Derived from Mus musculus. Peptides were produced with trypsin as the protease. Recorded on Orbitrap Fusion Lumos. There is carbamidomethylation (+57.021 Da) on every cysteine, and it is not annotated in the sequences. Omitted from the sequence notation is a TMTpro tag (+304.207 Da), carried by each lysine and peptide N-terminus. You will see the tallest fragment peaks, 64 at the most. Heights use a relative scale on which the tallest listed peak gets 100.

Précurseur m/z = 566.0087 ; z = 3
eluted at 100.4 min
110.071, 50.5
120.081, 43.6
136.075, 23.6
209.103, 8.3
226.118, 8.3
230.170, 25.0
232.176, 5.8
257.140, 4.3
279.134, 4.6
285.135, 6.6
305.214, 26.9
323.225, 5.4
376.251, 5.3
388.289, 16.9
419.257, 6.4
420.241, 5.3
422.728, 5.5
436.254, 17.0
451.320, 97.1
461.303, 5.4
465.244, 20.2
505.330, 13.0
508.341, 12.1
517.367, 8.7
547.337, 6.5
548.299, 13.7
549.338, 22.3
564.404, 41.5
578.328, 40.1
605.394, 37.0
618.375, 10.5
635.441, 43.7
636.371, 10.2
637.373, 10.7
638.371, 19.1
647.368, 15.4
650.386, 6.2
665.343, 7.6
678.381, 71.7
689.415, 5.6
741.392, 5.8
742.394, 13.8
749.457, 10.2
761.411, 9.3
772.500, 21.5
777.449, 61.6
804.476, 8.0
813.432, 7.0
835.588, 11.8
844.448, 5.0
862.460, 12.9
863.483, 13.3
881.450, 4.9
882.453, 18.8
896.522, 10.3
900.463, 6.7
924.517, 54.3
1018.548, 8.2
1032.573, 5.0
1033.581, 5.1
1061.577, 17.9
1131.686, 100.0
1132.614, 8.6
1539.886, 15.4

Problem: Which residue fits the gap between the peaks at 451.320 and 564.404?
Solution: The gap is 113.084, which matches leucine or isoleucine (L/I), residue mass 113.084.

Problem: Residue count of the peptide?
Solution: 9 residues.

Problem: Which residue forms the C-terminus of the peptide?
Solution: K, lysine.

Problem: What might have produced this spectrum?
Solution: MLEVFHAIK
Assignment confidence: almost certain, 99%

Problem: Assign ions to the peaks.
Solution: 451.32 -> y1, 564.40 -> y2, 635.44 -> y3, 772.50 -> y4, 436.25 -> b1, 549.34 -> b2, 678.38 -> b3, 777.45 -> b4, 924.52 -> b5, 1061.58 -> b6, 1132.61 -> b7, 650.39 -> a3, 749.46 -> a4, 896.52 -> a5, 1033.58 -> a6, 209.10 -> int(HA), 257.14 -> int(FH-CO), 285.14 -> int(FH), 110.07 -> Imm-H, 120.08 -> Imm-F, 305.21 -> tag ion

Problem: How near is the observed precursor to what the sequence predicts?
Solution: By calculation the m/z is 566.0086, which means an error of +0.2 ppm.